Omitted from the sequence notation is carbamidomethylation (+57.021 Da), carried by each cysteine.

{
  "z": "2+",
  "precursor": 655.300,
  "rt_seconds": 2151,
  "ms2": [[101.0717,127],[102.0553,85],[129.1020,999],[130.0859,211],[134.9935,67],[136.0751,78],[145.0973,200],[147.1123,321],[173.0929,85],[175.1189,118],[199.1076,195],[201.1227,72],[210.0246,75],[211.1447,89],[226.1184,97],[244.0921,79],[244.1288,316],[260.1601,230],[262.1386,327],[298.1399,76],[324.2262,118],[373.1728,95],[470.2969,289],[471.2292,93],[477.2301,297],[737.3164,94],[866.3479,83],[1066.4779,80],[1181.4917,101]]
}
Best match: KDTVECSVEDK
ID confidence: very strong
Modifications: only the fixed ones
Theoretical neutral mass: 1308.5867 Da
Bonds covered: 6 of 10
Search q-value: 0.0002
Observed mass: 1308.585 Da
Order not fixed by the main ion series: T3-V4, C6-E9
Ion assignments:
mz,ion
102.0553,Imm-E
129.1020,y1-H2O
130.0859,y1-NH3
147.1123,y1
226.1184,b2-H2O
244.1288,b2
262.1386,y2
373.1728,y3-H2O
737.3164,y6
866.3479,y7
1066.4779,y9
1181.4917,y10

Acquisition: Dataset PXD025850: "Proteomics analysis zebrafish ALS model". Sample from Danio rerio. Experimental condition: material: whole larvae; time: 6 days post fertilization. Proteins were subjected to digestion with trypsin. Measurements were performed with Q Exactive as the instrument.